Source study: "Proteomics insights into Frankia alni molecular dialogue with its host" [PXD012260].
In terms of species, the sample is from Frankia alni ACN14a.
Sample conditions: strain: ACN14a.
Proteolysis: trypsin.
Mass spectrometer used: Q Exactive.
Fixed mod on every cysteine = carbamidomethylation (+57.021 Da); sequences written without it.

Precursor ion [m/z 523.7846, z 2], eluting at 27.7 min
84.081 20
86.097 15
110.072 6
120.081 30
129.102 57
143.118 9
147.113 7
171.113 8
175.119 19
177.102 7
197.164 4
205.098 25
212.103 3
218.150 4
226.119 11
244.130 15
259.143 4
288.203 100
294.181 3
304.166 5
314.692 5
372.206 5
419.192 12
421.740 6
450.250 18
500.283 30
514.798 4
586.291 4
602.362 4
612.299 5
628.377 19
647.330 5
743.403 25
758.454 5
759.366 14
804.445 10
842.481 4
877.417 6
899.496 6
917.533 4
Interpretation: FGVDKPDLR
Posterior probability: 99%
Modifications: none | Elemental formula: C47H75N13O14 | Error: -1.0 ppm | Bond coverage: 7 of 8 | Protein match: Aspartate--tRNA(Asp/Asn) ligase (aspS, Q0RRF5) | Protein positions: 302-310 | Taxon: Frankia alni | Precursor neutral mass: 1045.555 Da | Stretches of unproven order: P6-D7
Fragment annotation:
84.081 20 imm. K-NH3
86.097 15 imm. L/I
110.072 6 ?
120.081 30 imm. F
129.102 57 ?
143.118 9 ?
147.113 7 ?
171.113 8 ?
175.119 19 y1
177.102 7 a2
197.164 4 ?
205.098 25 b2
212.103 3 ?
218.150 4 ?
226.119 11 ?
244.130 15 internal DK
259.143 4 ?
288.203 100 y2
294.181 3 ?
304.166 5 b3
314.692 5 y5^2
372.206 5 y6^2
419.192 12 b4
421.740 6 y7^2
450.250 18 y8^2
500.283 30 y4
514.798 4 ?
586.291 4 ?
602.362 4 ?
612.299 5 ?
628.377 19 y5
647.330 5 ?
743.403 25 y6
758.454 5 ?
759.366 14 b7
804.445 10 ?
842.481 4 ?
877.417 6 ?
899.496 6 y8
917.533 4 ?